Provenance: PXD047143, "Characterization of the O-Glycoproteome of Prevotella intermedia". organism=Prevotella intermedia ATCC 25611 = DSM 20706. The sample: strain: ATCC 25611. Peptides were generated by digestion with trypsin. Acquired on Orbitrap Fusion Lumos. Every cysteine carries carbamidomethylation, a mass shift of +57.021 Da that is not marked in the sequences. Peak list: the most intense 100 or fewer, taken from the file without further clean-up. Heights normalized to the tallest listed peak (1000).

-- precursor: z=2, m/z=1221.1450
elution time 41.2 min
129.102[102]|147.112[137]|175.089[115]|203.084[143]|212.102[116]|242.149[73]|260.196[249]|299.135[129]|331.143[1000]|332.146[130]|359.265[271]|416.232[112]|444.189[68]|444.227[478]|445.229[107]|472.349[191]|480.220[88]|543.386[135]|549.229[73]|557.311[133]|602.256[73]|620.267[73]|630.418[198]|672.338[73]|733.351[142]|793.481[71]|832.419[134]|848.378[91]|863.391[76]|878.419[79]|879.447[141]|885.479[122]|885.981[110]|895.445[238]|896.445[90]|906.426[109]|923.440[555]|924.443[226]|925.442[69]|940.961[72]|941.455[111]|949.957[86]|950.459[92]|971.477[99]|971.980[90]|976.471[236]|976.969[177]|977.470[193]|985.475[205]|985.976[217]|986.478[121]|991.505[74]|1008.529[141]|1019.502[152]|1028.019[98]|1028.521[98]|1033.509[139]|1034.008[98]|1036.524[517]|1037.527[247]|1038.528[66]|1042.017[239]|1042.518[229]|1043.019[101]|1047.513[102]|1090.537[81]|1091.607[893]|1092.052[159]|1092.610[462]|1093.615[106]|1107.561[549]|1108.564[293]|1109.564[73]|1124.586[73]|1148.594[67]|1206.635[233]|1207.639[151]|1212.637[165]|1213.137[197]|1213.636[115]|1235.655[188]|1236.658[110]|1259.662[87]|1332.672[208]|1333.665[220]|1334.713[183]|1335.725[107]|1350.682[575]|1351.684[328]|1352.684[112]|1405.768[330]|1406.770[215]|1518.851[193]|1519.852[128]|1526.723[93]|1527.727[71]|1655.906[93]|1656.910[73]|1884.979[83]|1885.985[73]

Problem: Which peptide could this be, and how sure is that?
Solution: AMQIIDNHLAKDPNSYSALVLK (99%)

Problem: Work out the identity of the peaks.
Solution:
129.102 → y1-H2O+
147.112 → y1+
175.089 → a2+
203.084 → b2+
212.102 → internal PN
242.149 → internal QI
260.196 → y2+
299.135 → internal PNS
331.143 → b3+
332.146 → b3+ 13C
359.265 → y3+
416.232 → a4+
444.227 → b4+
445.229 → b4+ 13C
472.349 → y4+
480.220 → internal IDNH
543.386 → y5+
549.229 → internal PNSYS
557.311 → b5+
620.267 → internal PNSYSA
630.418 → y6+
672.338 → b6+
793.481 → y7+
885.479 → y16++
885.981 → y16++ 13C
895.445 → a8+
896.445 → a8+ 13C
923.440 → b8+
924.443 → b8+ 13C
925.442 → b8+ 13C2
949.957 → b17++
950.459 → b17++ 13C
976.471 → b18-H2O++
976.969 → b18-H2O++ 13C
977.470 → b18-H2O++ 13C2
985.475 → b18++
985.976 → b18++ 13C
986.478 → b18++ 13C2
1008.529 → a9+
1019.502 → b9-NH3+
1033.509 → b19-NH3++
1034.008 → b19-NH3++ 13C
1036.524 → b9+
1037.527 → b9+ 13C
1038.528 → b9+ 13C2
1042.017 → b19++
1042.518 → b19++ 13C
1043.019 → b19++ 13C2
1090.537 → b10-NH3+
1091.607 → y10+
1092.610 → y10+ 13C
1093.615 → y10+ 13C2
1107.561 → b10+
1108.564 → b10+ 13C
1109.564 → b10+ 13C2
1206.635 → y11+
1207.639 → y11+ 13C
1212.637 → p-NH3++
1213.137 → p-NH3++ 13C
1213.636 → p-NH3++ 13C2
1235.655 → b11+
1236.658 → b11+ 13C
1332.672 → b12-H2O+
1333.665 → b12-NH3+
1350.682 → b12+
1351.684 → b12+ 13C
1352.684 → b12+ 13C2
1405.768 → y13+
1406.770 → y13+ 13C
1518.851 → y14+
1519.852 → y14+ 13C
1655.906 → y15+
1656.910 → y15+ 13C
1884.979 → y17+
1885.985 → y17+ 13C

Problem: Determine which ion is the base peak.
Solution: m/z 331.143 is due to b3+, that is, the first 3 residues (AMQ), charge 1+.

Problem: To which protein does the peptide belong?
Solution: TPR domain protein (CUB97_02315, A0A0S3UIL2), residues 276 to 297; number of other genes with the same peptide: 10.

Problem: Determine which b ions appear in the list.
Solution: b2, b3, b4, b5, b6, b8, b9, b10, b11, b12, b17, b18 and b19.

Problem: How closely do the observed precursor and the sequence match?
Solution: Calculated m/z 1221.1465 implies an error of -1.2 ppm.